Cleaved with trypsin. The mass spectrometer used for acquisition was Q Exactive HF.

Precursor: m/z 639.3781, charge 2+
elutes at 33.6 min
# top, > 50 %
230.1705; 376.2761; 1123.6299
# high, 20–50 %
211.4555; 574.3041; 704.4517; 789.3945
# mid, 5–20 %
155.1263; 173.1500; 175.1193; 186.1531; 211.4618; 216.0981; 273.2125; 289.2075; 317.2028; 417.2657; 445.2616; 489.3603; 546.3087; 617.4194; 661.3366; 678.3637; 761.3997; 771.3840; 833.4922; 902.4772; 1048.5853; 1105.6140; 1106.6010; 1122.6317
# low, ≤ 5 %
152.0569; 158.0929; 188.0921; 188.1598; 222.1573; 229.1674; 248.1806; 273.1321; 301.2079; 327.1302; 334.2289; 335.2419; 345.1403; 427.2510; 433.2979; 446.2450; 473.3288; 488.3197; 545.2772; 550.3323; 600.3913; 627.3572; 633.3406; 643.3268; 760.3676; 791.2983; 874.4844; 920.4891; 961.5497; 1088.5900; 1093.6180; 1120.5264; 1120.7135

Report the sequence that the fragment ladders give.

The 2+ precursor ion, m/z 639.3781, has neutral mass 1276.742 Da.

y fragments, read from the C-terminus, starting with one water and one proton (19.018):
y1 376.2761: +357.2583 = K(+229.16)
y2 489.3603: +113.0842 = L/I
y3 617.4194: +128.0591 = Q
y4 704.4517: +87.0323 = S
y5 833.4922: +129.0405 = E
y6 961.5497: +128.0575 = Q
From the final y ion to the whole peptide (MH+): 316.20 = S with the terminal +229.16

b series read N-terminus first; origin at a proton (1.007):
b1 317.2028: +316.1955 = S with the terminal +229.16
b2 445.2616: +128.0588 = Q
b3 574.3041: +129.0425 = E
b4 661.3366: +87.0325 = S
b5 789.3945: +128.0579 = Q
b6 902.4772: +113.0827 = L/I
The gap from the last b ion to the whole peptide (MH+, less water) is 357.26, which corresponds to K(+229.16)

Record: peptide [TMT6plex]-SQESQIK[TMT6plex], matched; mass 1276.739 Da, calculated. The steps do not tell L from I, so the letters chosen there are not shown by the ladders.

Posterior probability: 99%
Annotated peaks: 216.0981: SQ internal, 230.1705: tag ion, 289.2075: a1+, 317.2028: b1+, 327.1302: QES-H2O internal, 345.1403: QES internal, 376.2761: y1+, 417.2657: a2+, 427.2510: b2-H2O+, 445.2616: b2+, 489.3603: y2+, 546.3087: a3+, 574.3041: b3+, 600.3913: y3-NH3+, 617.4194: y3+, 633.3406: a4+, 643.3268: b4-H2O+, 661.3366: b4+, 704.4517: y4+, 761.3997: a5+, 771.3840: b5-H2O+, 789.3945: b5+, 833.4922: y5+, 874.4844: a6+, 902.4772: b6+, 961.5497: y6+